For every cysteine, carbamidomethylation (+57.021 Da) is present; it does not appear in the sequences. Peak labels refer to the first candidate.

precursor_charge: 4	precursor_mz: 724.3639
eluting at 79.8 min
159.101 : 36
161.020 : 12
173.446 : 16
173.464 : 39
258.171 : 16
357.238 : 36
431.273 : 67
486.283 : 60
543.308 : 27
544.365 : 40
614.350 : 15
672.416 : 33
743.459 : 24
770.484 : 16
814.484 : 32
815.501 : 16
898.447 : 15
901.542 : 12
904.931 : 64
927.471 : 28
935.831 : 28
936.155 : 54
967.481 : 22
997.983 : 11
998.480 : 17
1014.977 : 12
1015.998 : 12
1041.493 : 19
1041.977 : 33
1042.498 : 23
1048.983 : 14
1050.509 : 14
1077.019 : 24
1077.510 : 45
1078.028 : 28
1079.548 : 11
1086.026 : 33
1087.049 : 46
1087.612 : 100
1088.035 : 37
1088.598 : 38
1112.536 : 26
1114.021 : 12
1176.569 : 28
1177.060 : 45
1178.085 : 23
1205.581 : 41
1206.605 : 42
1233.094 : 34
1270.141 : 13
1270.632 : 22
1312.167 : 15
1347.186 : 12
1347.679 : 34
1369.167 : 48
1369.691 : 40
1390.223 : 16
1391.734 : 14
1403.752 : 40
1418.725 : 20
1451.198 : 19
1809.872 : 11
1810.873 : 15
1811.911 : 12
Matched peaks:
| m/z | ion |
|---|---|
| 159.101 | z1 |
| 258.171 | z2 |
| 357.238 | z3 |
| 486.283 | z4 |
| 543.308 | z5 |
| 614.350 | z6 |
| 904.931 | z16^2+ |
| 997.983 | z17^2+ |
| 1041.493 | z18^2+ |
| 1077.019 | z19^2+ |
| 1112.536 | z20^2+ |
| 1176.569 | z21^2+ |
| 1233.094 | z22^2+ |
| 431.273 | c4 |
| 544.365 | c5 |
| 672.416 | c6 |
| 743.459 | c7 |
| 814.484 | c8 |
| 901.542 | c9 |
| 1087.612 | c10 |
| 1014.977 | c18^2+ |
| 1177.060 | c21^2+ |
| 1205.581 | c22^2+ |
| 1270.141 | c23^2+ |
| 1369.167 | c25^2+ |
| 1809.872 | z16+1 |
| 998.480 | z17^2+ isotope |
| 1270.632 | c23^2+ isotope |
| 1810.873 | z16+1 isotope |
Peptide call: VSARLQAASWDPQSCPQERPAGEVVR
Probability: 99%
Calculated monoisotopic mass: 2893.4253 Da
Precursor mass error: +0.4 ppm
Explained intensity: 51%
Cleavages seen: 14 of 25
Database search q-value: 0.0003
Organism: Mus musculus
Residues whose order the peaks leave open: V1-R4, D11-E18, R19-P20

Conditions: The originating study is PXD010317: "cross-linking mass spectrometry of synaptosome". The origin of the sample is Mus musculus. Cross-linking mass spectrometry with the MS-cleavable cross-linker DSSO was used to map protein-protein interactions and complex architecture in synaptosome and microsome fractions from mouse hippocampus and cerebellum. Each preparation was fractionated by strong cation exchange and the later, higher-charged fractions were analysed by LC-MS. The sample: run type: fraction series; strain: C57BL/6; material: cerebellum; extract: synaptosome fraction; treatment: DSSO cross-linking; fraction: SCX fraction 18. The protein sample was treated with trypsin for digestion. MS/MS on LTQ Orbitrap Elite, fragmentation by ETD.